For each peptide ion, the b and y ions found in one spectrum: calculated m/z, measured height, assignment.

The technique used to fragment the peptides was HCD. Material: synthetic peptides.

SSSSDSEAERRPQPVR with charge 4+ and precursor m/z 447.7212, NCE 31
175.071[10] <b2> / 175.119[3] <y1> / 303.523[2] <y7 3+> / 370.216[3] <y9 3+> / 371.240[1] <y3> / 376.730[1] <y6 2+> / 413.230[1] <y10 3+> / 442.241[16] <y11 3+> /
454.780[4] <y7 2+> / 480.583[8] <y12 3+> / 509.594[26] <y13 3+> / 538.605[100] <y14 3+> / 567.615[32] <y15 3+> / 596.352[1] <y5>

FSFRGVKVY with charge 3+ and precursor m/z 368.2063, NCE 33
182.081[100] <y1> / 235.108[11] <b2> / 281.150[35] <y2> / 409.245[5] <y3> / 434.756[10] <y7 2+> / 461.269[5] <b8 2+> / 478.272[32] <y8 2+> / 538.277[2] <b4> /
565.334[25] <y5> / 595.299[4] <b5> / 694.367[4] <b6> / 822.462[6] <b7>

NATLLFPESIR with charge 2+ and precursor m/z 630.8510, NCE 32
175.119[7] <y1> / 186.087[31] <b2> / 287.135[19] <b3> / 288.203[1] <y2> / 301.169[4] <y5 2+> / 374.703[2] <y6 2+> / 375.235[8] <y3> / 400.219[9] <b4> /
487.787[1] <y8 2+> / 504.278[2] <y4> / 513.303[5] <b5> / 601.330[89] <y5> / 660.372[2] <b6> / 748.399[100] <y6> / 757.424[1] <b7> / 861.483[84] <y7> /
974.567[45] <y8> / 1075.615[31] <y9> / 1146.652[1] <y10>

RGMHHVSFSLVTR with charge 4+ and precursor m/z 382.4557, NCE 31
175.119[30] <y1> / 188.121[3] <y3 2+> / 214.130[1] <b2> / 241.618[1] <b4 2+> / 244.663[1] <y4 2+> / 269.134[3] <b7 3+> / 276.167[64] <y2> / 310.148[70] <b5 2+> /
345.170[3] <b3> / 347.168[2] <b9 3+> / 359.682[40] <b6 2+> / 375.235[100] <y3> / 403.198[44] <b7 2+> / 476.732[10] <b8 2+> / 482.229[54] <b4> / 488.319[19] <y4> /
520.248[14] <b9 2+> / 575.351[5] <y5> / 576.790[1] <b10 2+> / 619.288[22] <b5> / 657.343[1] <y11 2+> / 718.357[5] <b6> / 722.420[1] <y6> / 805.389[1] <b7>

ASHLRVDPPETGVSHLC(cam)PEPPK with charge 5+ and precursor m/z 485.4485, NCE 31
147.113[21] <y1> / 159.076[7] <b2> / 171.113[5] <y3 2+> / 244.166[31] <y2> / 260.477[6] <b7 3+> / 283.164[3] <b5 2+> / 284.160[7] <y5 2+> / 296.135[5] <b3> /
341.218[95] <y3> / 364.176[4] <y6 2+> / 390.212[81] <b7 2+> / 409.219[2] <b4> / 420.718[3] <y7 2+> / 438.738[100] <b8 2+> / 441.224[6] <y12 3+> / 487.264[20] <b9 2+> /
489.247[9] <y8 2+> / 516.589[3] <y14 3+> / 528.602[3] <b15 3+> / 532.763[26] <y9 2+> / 551.786[22] <b10 2+> / 565.320[5] <b5> / 566.297[3] <b16 3+> / 567.314[16] <y5> /
582.298[11] <y10 2+> / 602.309[4] <b11 2+> / 610.808[35] <y11 2+> / 619.641[4] <b17 3+> / 620.305[4] <y17 3+> / 661.332[25] <y12 2+> / 727.344[11] <y6> / 727.357[11] <b20 3+> /
779.416[38] <b7> / 840.428[11] <y7> / 876.469[8] <b8> / 977.484[4] <b18 2+> / 977.487[4] <y8> / 1064.519[2] <y9>

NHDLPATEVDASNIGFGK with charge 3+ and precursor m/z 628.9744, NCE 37
147.113[53] <y1> / 204.134[34] <y2> / 252.109[21] <b2> / 289.140[13] <b5 2+> / 351.203[24] <y3> / 367.136[49] <b3> / 408.224[50] <y4> / 480.220[100] <b4> /
521.308[15] <y5> / 577.273[7] <b5> / 635.351[14] <y6> / 648.310[25] <b6> / 722.383[32] <y7> / 749.358[14] <b7> / 793.420[24] <y8> / 878.400[26] <b8> /
908.447[32] <y9> / 1007.516[9] <y10>

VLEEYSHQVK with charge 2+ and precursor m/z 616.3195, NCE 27
147.113[17] <y1> / 213.160[85] <b2> / 246.181[10] <y2> / 299.669[1] <y5 2+> / 342.202[19] <b3> / 374.240[10] <y3> / 381.201[3] <y6 2+> / 445.722[6] <y7 2+> /
471.245[11] <b4> / 493.733[3] <b8 2+> / 510.243[66] <y8 2+> / 511.299[15] <y4> / 543.267[1] <b9 2+> / 566.785[87] <y9 2+> / 598.331[37] <y5> / 634.308[3] <b5> /
721.340[1] <b6> / 761.394[41] <y6> / 858.399[3] <b7> / 890.437[44] <y7> / 986.458[9] <b8> / 1019.479[100] <y8> / 1085.526[10] <b9> / 1132.563[11] <y9>

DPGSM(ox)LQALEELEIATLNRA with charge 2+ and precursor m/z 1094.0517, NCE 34
213.087[21] <b2> / 270.108[22] <b3> / 357.140[19] <b4> / 360.199[31] <y3> / 473.283[25] <y4> / 504.176[54] <b5> / 574.331[63] <y5> / 617.260[70] <b6> /
645.368[96] <y6> / 745.319[43] <b7> / 758.452[77] <y7> / 816.356[45] <b8> / 887.495[65] <y8> / 929.440[23] <b9> / 1000.579[59] <y9> / 1058.482[13] <b10> /
1129.621[64] <y10> / 1258.664[100] <y11> / 1371.748[81] <y12> / 1442.785[79] <y13> / 1570.844[16] <y14>